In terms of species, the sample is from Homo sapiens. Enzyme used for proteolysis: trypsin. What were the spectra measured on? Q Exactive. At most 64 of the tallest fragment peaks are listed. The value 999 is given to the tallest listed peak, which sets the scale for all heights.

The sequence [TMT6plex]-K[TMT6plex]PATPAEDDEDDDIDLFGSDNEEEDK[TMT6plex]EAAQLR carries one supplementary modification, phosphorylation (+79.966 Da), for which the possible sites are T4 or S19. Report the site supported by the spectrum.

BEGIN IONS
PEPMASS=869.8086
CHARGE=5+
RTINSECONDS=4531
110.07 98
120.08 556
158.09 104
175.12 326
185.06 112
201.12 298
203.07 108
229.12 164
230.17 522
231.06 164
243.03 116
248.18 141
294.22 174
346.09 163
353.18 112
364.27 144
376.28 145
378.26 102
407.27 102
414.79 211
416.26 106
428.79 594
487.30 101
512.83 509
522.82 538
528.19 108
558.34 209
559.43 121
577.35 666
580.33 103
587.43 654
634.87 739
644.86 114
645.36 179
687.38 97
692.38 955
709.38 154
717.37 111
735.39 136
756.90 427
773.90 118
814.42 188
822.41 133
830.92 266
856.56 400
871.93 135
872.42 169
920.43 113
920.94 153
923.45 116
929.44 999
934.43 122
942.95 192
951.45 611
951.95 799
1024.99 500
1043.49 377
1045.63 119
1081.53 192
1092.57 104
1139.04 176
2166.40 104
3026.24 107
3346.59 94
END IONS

Site: S19. Peptide: [TMT6plex]-K[TMT6plex]PATPAEDDEDDDIDLFGS[Phospho]DNEEEDK[TMT6plex]EAAQLR. The evidence from b8²⁺ at 634.87, b9²⁺ at 692.38 and b13²⁺ at 929.44 fits S19 and not T4.

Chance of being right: 99%
Peaks accounted for: y1 at 175.12, y3 at 416.26, y4 at 487.30, y5 at 558.34, y6 at 687.38, y7²⁺ at 522.82, y8²⁺ at 580.33, y9²⁺ at 644.86, y10²⁺ at 709.38, y11²⁺ at 773.90, y12²⁺ at 830.92, b1 at 587.43, b1²⁺ at 294.22, b3²⁺ at 378.26, b4 at 856.56, b4²⁺ at 428.79, b6²⁺ at 512.83, b7²⁺ at 577.35, b8²⁺ at 634.87, b9²⁺ at 692.38, b10²⁺ at 756.90, b11²⁺ at 814.42, b12²⁺ at 871.93, b13²⁺ at 929.44, b15²⁺ at 1043.49, y1-NH3 at 158.09, y12-NH3²⁺ at 822.41, y15-H3PO4²⁺ at 951.45, y16-H3PO4²⁺ at 1024.99, y17-H3PO4²⁺ at 1081.53, y18-H3PO4²⁺ at 1139.04, b13-H2O²⁺ at 920.43, a1 at 559.43, internal DI-CO at 201.12, internal DD-CO at 203.07, internal DI at 229.12, internal DD at 231.06, internal DDD at 346.09, internal PAEDD at 528.19, immonium F at 120.08, intact tag at 230.17, y9²⁺ 13C at 645.36, b12²⁺ 13C at 872.42, b13-H2O²⁺ 13C at 920.94, y15-H3PO4²⁺ 13C at 951.95